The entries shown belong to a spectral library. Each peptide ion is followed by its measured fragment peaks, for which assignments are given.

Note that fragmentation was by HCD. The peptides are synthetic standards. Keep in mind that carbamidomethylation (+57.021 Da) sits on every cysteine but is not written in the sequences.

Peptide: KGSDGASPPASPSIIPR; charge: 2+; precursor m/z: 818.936
129.10 9
175.12 3 y1
255.14 5 b3-18
272.17 10 y2
273.16 3 b3
385.26 3 y3
388.18 19 b4
445.20 2 b5
488.25 4 a6
498.23 3 b6-18
516.24 15 b6
517.80 18 y10^2
575.27 5 a7
585.26 12 b7-18
603.27 40 b7
682.43 14 y6
700.32 4 b8
754.89 2 y16^2
769.46 7 y7
786.39 3
800.92 3
803.93 3
809.39 4
809.93 30 precursor-18^2
810.92 3
840.48 2
868.41 4 b10
937.55 18 y9
955.45 5 b11
1017.57 3 y10-17
1034.60 100 y10
1103.62 2 y11-18
1121.63 34 y11
1192.67 6 y12
1249.69 21 y13
1252.61 4 b14
1364.72 4 y14
1365.70 7 b15
1451.77 3
1508.76 8 y16
Certainty: 0.99